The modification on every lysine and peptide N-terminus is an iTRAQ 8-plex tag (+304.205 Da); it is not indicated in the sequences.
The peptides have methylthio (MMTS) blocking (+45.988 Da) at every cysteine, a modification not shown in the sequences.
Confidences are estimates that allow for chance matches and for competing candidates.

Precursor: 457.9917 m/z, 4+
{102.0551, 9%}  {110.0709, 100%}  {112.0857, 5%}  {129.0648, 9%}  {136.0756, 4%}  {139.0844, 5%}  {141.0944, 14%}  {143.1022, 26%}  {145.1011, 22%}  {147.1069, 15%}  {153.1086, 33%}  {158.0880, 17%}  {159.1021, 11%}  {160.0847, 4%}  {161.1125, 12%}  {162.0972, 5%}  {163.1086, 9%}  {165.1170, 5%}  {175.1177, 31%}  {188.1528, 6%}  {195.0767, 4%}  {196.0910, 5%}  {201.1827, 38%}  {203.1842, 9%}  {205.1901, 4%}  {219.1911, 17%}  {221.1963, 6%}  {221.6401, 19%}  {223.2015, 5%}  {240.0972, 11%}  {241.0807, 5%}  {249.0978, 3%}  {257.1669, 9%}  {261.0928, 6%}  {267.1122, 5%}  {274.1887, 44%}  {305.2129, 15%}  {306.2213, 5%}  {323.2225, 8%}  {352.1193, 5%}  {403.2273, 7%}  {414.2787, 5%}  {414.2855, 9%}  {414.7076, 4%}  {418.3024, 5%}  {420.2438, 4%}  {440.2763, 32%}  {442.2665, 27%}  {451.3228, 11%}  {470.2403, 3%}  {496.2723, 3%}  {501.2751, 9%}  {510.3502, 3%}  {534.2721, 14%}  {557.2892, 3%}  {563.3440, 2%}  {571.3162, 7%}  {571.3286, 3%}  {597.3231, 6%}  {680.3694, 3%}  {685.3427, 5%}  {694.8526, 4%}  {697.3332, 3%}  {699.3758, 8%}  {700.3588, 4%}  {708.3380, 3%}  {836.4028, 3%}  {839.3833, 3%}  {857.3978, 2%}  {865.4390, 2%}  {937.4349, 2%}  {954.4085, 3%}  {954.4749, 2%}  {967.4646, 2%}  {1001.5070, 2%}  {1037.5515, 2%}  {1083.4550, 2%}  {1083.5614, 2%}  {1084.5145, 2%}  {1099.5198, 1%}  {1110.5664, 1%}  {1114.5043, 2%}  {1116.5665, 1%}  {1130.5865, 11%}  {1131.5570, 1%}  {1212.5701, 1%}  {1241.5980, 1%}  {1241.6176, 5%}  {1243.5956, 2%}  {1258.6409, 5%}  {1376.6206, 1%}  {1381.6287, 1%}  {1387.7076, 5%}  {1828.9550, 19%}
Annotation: 175.12 y1+ +R, 1258.64 y11+, 1387.71 y12+ +E, 442.27 b1+ +H, 221.64 b1++, 571.32 b2+ +E, 1001.51 b6+, 470.24 y8-NH3++, 1241.62 y11-NH3+, 685.34 y12-H2O++, 414.28 a1+, 1828.96 p+, 102.06 Imm-E, 110.07 Imm-H, 112.09 Imm-R-NH3, 305.21 cleaved tag
Peptide: HENTSQVPLQESR, probability 45%; alternatively none of these, probability 55%
Measured neutral mass: 1827.938 Da

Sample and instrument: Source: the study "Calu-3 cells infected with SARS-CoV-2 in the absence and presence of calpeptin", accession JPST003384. The sample is from Homo sapiens. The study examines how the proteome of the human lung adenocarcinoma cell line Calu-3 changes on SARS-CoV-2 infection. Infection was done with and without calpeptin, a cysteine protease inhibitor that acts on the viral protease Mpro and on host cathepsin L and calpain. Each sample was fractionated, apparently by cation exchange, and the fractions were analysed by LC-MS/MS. Sample details: strain: Calu-3; material: cells. Cleavage enzyme: trypsin. Spectra from TripleTOF 5600.